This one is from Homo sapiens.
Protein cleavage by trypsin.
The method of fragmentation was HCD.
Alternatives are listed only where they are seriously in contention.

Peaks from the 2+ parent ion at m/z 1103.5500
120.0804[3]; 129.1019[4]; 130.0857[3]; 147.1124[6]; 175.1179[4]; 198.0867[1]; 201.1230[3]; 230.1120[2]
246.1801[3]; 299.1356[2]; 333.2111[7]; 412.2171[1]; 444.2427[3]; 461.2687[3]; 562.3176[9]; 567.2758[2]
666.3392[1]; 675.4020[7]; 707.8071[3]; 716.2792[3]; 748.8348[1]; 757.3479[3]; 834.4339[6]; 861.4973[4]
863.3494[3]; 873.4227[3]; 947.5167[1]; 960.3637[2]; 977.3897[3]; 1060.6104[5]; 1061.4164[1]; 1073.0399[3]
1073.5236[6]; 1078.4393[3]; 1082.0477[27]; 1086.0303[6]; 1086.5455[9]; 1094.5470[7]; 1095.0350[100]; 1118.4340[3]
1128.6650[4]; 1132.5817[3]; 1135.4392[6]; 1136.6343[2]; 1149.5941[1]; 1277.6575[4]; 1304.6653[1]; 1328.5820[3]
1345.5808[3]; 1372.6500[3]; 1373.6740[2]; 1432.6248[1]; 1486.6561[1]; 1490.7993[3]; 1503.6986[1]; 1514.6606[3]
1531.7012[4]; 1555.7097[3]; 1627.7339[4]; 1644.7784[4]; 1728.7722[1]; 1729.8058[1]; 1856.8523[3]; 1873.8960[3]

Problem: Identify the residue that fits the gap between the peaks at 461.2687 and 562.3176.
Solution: Between the peaks lies a gap of 101.0489, matching threonine (T), for which the residue mass is 101.0477.

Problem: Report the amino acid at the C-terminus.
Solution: Lysine, written K.

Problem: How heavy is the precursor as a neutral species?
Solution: Applying (m/z − 1.00728) × 2 yields 2205.085 Da.

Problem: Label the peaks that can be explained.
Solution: {"147.1124": "y1", "246.1801": "y2", "333.2111": "y3", "461.2687": "y4", "562.3176": "y5", "675.4020": "y6", "861.4973": "y8", "1128.6650": "y11", "1490.7993": "y14", "716.2792": "b5", "863.3494": "b6", "977.3897": "b7", "1078.4393": "b8", "1345.5808": "b11", "1432.6248": "b12", "1531.7012": "b13", "1644.7784": "b14", "873.4227": "b15²⁺", "1873.8960": "b16", "129.1019": "y1-H2O", "130.0857": "y1-NH3", "444.2427": "y4-NH3", "960.3637": "b7-NH3", "1061.4164": "b8-NH3", "1118.4340": "b9-NH3", "1328.5820": "b11-NH3", "707.8071": "b12-H2O²⁺", "1514.6606": "b13-NH3", "757.3479": "b13-H2O²⁺", "1627.7339": "b14-NH3", "1856.8523": "b16-NH3", "1503.6986": "a13", "1094.5470": "precursor-H2O²⁺", "1095.0350": "precursor-NH3²⁺", "201.1230": "int LS", "230.1120": "int TQ", "120.0804": "Imm-F"}

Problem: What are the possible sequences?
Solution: (+43.01)-REEEEFNTGPLSVLTQSVK [high]

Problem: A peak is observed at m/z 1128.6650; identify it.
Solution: Peak m/z 1128.6650 -> y11: the last 11 residues (GPLSVLTQSVK), charge 1+.

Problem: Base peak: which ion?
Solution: m/z 1095.0350 is due to precursor-NH3²⁺, that is, the whole peptide after loss of ammonia.

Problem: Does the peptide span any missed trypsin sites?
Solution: Cleavage was missed after R1, for a total of 1.

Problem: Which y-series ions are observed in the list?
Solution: y1, y2, y3, y4, y5, y6, y8, y11 and y14.